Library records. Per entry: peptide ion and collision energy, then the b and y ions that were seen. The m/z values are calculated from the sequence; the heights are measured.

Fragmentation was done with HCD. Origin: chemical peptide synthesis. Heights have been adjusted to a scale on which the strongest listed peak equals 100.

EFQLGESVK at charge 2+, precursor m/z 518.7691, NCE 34
(147.113, 17%) = y1
(246.181, 10%) = y2
(277.118, 3%) = b2
(333.213, 25%) = y3
(405.177, 5%) = b3
(462.256, 7%) = y4
(519.277, 100%) = y5
(632.361, 58%) = y6
(760.420, 20%) = y7
(907.488, 2%) = y8

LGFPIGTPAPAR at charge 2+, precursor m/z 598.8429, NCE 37
(171.113, 8%) = b2
(175.119, 9%) = y1
(246.156, 1%) = y2
(318.181, 4%) = b3
(343.209, 8%) = y3
(414.246, 3%) = y4
(415.234, 4%) = b4
(440.256, 9%) = y9^2
(511.299, 72%) = y5
(612.346, 11%) = y6
(669.368, 100%) = y7
(782.452, 31%) = y8
(783.440, 9%) = b8
(879.505, 54%) = y9
(1083.595, 4%) = y11

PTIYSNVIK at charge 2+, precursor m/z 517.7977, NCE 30
(147.113, 34%) = y1
(199.108, 74%) = b2
(260.197, 20%) = y2
(312.192, 12%) = b3
(359.265, 5%) = y3
(418.747, 2%) = y7^2
(473.308, 6%) = y4
(475.255, 5%) = b4
(560.340, 28%) = y5
(562.287, 3%) = b5
(676.330, 13%) = b6
(723.404, 89%) = y6
(775.398, 16%) = b7
(836.488, 100%) = y7
(888.483, 2%) = b8
(937.535, 84%) = y8

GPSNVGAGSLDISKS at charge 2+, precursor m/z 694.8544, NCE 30
(155.081, 16%) = b2
(234.145, 16%) = y2
(242.114, 15%) = b3
(321.177, 30%) = y3
(356.156, 22%) = b4
(434.261, 16%) = y4
(455.225, 34%) = b5
(512.246, 4%) = b6
(549.288, 12%) = y5
(583.283, 5%) = b7
(640.305, 1%) = b8
(662.372, 5%) = y6
(666.344, 6%) = y14^2
(727.337, 2%) = b9
(749.404, 5%) = y7
(806.425, 26%) = y8
(840.421, 1%) = b10
(877.463, 14%) = y9
(934.484, 100%) = y10
(955.448, 7%) = b11
(1033.552, 16%) = y11
(1068.532, 3%) = b12
(1147.595, 7%) = y12
(1155.564, 3%) = b13
(1234.627, 10%) = y13